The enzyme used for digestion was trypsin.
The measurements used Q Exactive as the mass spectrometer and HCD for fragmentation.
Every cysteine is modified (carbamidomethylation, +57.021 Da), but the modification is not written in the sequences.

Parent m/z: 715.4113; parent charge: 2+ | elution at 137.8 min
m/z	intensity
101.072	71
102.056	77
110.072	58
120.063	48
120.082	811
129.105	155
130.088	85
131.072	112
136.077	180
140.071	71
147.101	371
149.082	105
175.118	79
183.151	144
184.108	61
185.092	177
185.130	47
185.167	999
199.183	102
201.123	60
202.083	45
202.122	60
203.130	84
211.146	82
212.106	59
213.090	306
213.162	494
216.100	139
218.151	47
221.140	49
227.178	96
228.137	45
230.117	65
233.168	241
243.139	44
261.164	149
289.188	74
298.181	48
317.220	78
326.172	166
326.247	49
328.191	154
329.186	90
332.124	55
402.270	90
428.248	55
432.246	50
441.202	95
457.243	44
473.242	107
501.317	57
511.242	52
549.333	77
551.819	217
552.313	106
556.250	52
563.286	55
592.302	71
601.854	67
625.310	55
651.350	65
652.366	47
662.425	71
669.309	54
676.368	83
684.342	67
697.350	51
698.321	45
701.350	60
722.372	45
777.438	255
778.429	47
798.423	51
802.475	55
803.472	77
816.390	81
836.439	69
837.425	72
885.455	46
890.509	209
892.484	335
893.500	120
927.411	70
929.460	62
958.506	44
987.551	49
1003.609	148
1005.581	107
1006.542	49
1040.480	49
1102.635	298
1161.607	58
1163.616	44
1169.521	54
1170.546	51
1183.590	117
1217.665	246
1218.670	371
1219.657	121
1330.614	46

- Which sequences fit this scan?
  LVDPIDDLFLAAK
Conf.: 99%
Alternatives: none

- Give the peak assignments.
  185.167,a2
120.082,immonium F
213.162,b2
892.484,y8
1102.635,y10
777.438,y7
1217.665,y11
551.819,y10++
326.172,DPI internal
328.191,b3
1005.581,y9
441.202,DPID internal
402.270,y4
130.088,y1-NH3
549.333,y5
289.188,y3
662.425,y6
201.123,y2-NH3
987.551,y9-H2O
218.151,y2

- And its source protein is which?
  D-glutamate cyclase, mitochondrial (DGLUCY, Q7Z3D6), residues 456 to 468.

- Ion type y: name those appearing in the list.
  y2, y3, y4, y5, y6, y7, y8, y9, y10 and y11.

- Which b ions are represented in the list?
  b2 and b3.